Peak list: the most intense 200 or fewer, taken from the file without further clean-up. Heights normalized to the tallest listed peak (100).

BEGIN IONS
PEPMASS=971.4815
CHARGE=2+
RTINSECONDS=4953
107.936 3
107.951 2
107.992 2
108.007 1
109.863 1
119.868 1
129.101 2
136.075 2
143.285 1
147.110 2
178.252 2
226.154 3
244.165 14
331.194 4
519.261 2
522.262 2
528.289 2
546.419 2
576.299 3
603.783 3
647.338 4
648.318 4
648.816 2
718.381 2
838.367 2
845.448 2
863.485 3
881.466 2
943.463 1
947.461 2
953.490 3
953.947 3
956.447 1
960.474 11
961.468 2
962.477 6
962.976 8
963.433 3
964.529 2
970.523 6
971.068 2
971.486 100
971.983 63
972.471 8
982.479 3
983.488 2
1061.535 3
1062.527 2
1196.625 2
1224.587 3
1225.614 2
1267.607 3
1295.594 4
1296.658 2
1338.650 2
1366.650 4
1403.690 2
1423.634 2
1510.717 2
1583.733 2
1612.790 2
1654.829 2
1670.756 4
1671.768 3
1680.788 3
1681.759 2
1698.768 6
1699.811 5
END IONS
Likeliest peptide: REEIFGLDTYAAGSTSPK
Certainty: confident, 99%
Competing matches: none
Formula: C85H132N22O30; Calculated mass: 1940.9480 Da; Cleavages seen: 11 of 17; Order not fixed by the main ion series: R1-F5, G6-L7, G13-S14
Peak annotations:
mz,ion
129.10,y1-H2O
136.08,imm(Y)
147.11,y1
226.15,y2-H2O
244.17,y2
331.19,y3
522.26,b9-H2O(2+)
576.30,y6
603.78,b10-H2O(2+)
647.34,y7
648.32,b11(2+)
648.82,b11(2+)+i
718.38,y8
845.45,b7
943.46,b8-NH3
960.47,b8
962.48,prec-H2O(2+)
962.98,prec-NH3(2+)
982.48,y10
983.49,y10+i
1061.54,b9
1224.59,b10
1267.61,y13
1366.65,b12
1510.72,b14
1680.79,b16-H2O
1681.76,b16-NH3
1698.77,b16

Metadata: Conditions of this sample: organism: Saccharomyces cerevisiae. Enzyme: trypsin. Precursor fragmentation: HCD.